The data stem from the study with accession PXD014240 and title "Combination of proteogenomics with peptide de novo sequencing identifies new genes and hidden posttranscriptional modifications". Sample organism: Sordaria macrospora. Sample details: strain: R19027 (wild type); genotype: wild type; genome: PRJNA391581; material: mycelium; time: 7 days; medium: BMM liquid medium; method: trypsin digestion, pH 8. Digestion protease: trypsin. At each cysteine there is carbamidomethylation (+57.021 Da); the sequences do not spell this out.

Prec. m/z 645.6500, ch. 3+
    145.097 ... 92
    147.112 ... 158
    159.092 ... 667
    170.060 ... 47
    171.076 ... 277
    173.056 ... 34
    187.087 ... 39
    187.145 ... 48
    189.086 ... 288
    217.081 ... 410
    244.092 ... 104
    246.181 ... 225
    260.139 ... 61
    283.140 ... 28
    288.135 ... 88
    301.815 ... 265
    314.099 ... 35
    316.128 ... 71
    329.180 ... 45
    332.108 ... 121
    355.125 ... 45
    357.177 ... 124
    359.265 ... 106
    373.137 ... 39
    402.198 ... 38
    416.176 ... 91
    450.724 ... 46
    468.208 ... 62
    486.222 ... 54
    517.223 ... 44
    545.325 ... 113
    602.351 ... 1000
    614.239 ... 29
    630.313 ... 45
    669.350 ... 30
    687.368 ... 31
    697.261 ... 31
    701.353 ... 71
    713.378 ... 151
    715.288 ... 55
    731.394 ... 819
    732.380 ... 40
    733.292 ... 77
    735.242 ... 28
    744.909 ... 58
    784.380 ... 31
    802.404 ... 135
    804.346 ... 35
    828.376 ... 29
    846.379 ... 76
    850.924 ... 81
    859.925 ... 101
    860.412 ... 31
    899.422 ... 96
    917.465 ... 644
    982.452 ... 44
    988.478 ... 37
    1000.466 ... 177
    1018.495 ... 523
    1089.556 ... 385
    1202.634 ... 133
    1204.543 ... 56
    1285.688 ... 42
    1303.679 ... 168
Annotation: y1+ at 147.112 | imm. W at 159.092 | internal N(+0.98)G at 173.056 | a2+ at 189.086 | b2+ at 217.081 | internal EGG at 244.092 | y2+ at 246.181 | internal TW-CO at 260.139 | internal TW at 288.135 | b3-H2O+ at 314.099 | internal WE at 316.128 | b3+ at 332.108 | internal GGEI at 357.177 | y3+ at 359.265 | internal EGGE at 373.137 | internal N(+0.98)GKT at 402.198 | internal DN(+0.98)GK at 416.176 | y8-NH3++ at 450.724 | y5+ at 545.325 | y6+ at 602.351 | b6-H2O+ at 614.239 | y7-H2O+ at 713.378 | b7-H2O+ at 715.288 | y7+ at 731.394 | b7+ at 733.292 | y14++ at 744.909 | y15++ at 802.404 | b8-H2O+ at 828.376 | b8+ at 846.379 | y16-H2O++ at 850.924 | y16++ at 859.925 | b9-H2O+ at 899.422 | y8+ at 917.465 | b10-H2O+ at 1000.466 | y10+ at 1089.556 | y11+ at 1202.634 | b11+ at 1204.543 | y12-H2O+ at 1285.688 | y12+ at 1303.679
Top candidate: TDDN(+0.98)GKTIATWEGGEIVK - 98%
Elemental formula: C83H131N21O32
Explained intensity: 78%
Cleavages seen: 13 of 17
Protein: Alpha-1,4 glucan phosphorylase (SMACR_09126, A0A8S8ZGG3)
Precursor neutral mass: 1933.928 Da
Residues the ladder does not order: T1-D2, G5-K6, A9-T10, G14-E15